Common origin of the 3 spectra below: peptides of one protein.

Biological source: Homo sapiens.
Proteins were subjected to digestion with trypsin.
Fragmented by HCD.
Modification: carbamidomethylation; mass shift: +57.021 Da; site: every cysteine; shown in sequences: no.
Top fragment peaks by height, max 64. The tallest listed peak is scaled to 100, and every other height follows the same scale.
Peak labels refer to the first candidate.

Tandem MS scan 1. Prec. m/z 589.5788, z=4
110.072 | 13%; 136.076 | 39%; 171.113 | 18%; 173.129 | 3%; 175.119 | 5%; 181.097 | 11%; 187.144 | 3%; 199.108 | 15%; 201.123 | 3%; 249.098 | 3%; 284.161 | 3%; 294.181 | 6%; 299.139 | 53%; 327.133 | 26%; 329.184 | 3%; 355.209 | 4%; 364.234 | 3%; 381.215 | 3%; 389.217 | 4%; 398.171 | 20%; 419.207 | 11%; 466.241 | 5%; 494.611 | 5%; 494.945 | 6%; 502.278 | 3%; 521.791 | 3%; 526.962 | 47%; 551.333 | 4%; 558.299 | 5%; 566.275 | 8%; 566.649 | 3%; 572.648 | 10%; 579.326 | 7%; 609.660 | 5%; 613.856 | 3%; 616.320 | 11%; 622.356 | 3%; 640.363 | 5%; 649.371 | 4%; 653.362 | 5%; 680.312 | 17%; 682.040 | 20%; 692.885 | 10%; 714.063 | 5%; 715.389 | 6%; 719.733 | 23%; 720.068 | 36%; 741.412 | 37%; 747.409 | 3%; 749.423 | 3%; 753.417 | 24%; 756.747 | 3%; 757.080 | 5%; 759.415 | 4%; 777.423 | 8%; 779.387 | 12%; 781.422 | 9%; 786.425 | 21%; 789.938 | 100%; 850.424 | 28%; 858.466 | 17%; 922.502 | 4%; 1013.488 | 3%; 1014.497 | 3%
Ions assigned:
- 789.94: y15^2
- 526.96: y15^3
- 741.41: y14^2
- 720.07: y20^3 isotope
- 753.42: y21^3
- 719.73: y20^3
- 682.04: y19^3
- 171.11: a2
- 858.47: y16^2
- 199.11: b2
- 110.07: H immonium
- 181.10: b2-18
- 572.65: y16^3
- 692.89: y13^2
- 781.42: y15-17^2
- 777.42: b7
- 494.95: y14^3 isotope
- 294.18: b3-18
- 466.24: internal-SIQH
- 494.61: y14^3
- 558.30: y5
- 175.12: y1
- 640.36: b6
- 389.22: b7^2
- 922.50: y17^2
- 649.37: y12^2
- 759.42: b7-18
- 381.22: b4-18
- 329.18: internal-SIQ
- 613.86: y11^2
- 521.79: y9^2
- 201.12: internal-LS
- 173.13: internal-LS-28
- 622.36: b6-18
Assignment: PTLSIQHPPSAAISIQRPAQSR
Match probability: 0.99
Other candidates: nothing close

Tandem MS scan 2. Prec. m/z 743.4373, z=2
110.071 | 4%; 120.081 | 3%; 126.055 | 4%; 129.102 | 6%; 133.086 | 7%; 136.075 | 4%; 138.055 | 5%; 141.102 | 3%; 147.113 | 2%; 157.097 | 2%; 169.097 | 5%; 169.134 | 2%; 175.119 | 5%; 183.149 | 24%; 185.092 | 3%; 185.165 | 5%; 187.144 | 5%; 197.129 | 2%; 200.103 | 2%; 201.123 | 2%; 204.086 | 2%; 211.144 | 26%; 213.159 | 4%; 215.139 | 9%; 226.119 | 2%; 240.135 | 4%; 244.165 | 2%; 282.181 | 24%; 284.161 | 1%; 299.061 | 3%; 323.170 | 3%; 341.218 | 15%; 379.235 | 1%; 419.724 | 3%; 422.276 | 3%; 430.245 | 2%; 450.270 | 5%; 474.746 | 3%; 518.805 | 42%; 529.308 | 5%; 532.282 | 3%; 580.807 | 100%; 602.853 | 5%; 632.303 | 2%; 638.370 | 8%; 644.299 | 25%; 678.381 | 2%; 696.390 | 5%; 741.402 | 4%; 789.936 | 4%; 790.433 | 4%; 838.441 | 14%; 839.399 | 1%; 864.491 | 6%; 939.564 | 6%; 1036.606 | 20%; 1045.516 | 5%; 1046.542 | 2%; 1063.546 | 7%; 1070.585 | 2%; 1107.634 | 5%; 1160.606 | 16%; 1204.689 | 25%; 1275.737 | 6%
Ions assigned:
- 518.81: y10^2
- 211.14: b2
- 1204.69: y12
- 282.18: b3
- 183.15: a2
- 1036.61: y10
- 341.22: y3
- 215.14: internal-TL
- 638.37: y13^2
- 1275.74: y13
- 129.10: y1-18
- 529.31: b6-18
- 450.27: b5
- 1107.63: y11
- 169.10: internal-AP
- 187.14: internal-TL-28
- 602.85: y12^2
- 240.14: internal-APA
- 422.28: a5
- 185.09: internal-PS
- 141.10: internal-AP-28
- 201.12: internal-LS
- 244.17: y2
- 197.13: internal-TL-18
- 147.11: y1
- 157.10: internal-PS-28
- 379.24: b4
Assignment: PIAPAPPSTLSLPPK
Match probability: 0.99
Other candidates: nothing close

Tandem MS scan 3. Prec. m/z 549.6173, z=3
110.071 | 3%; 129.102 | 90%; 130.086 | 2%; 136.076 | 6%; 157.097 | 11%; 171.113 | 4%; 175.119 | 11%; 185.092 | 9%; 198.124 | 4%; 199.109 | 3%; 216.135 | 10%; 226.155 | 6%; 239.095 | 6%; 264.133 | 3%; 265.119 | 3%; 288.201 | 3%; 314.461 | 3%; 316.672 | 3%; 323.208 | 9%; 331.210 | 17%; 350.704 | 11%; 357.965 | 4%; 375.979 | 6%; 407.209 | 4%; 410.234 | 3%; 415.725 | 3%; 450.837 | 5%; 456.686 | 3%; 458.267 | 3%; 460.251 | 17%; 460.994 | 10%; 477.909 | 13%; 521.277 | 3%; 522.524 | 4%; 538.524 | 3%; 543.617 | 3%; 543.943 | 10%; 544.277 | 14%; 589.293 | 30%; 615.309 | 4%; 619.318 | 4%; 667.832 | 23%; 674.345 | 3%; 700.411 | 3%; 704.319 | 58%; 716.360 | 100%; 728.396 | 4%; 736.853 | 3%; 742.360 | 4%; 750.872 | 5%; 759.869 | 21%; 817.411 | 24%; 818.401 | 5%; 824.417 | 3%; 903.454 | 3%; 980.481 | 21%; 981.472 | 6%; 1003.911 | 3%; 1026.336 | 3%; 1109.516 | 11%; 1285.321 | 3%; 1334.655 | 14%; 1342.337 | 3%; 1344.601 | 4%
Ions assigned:
- 716.36: y12^2
- 704.32: y6
- 589.29: y5
- 817.41: y7
- 667.83: y11^2
- 759.87: y13^2
- 980.48: y8
- 331.21: y3
- 460.25: y4
- 544.28: parent-17^3 isotope
- 1334.66: y11
- 477.91: y12^3
- 175.12: y1
- 1109.52: y9
- 157.10: b3^2
- 543.94: parent-17^3
- 216.14: b2
- 323.21: internal-PPK
- 185.09: internal-SP
- 136.08: Y immonium
- 226.16: internal-PK
- 750.87: y13-18^2
- 198.12: b2-18
- 728.40: internal-PPKEYI
- 407.21: b7-17^2
- 415.73: b7^2
- 543.62: parent-18^3
- 199.11: b2-17
- 736.85: b13^2
- 410.23: b4
Assignment: KSPPKEYIDEEGVR
Match probability: 0.99
Other candidates: nothing close

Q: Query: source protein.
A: Histone deacetylase complex subunit SAP130 (SAP130, Q9H0E3).

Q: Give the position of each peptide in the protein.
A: PIAPAPPSTLSLPPK (153-167), PTLSIQHPPSAAISIQRPAQSR (318-339), KSPPKEYIDEEGVR (874-887).

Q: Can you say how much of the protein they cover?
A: Residue count: 51 covered of 1048 total (5%).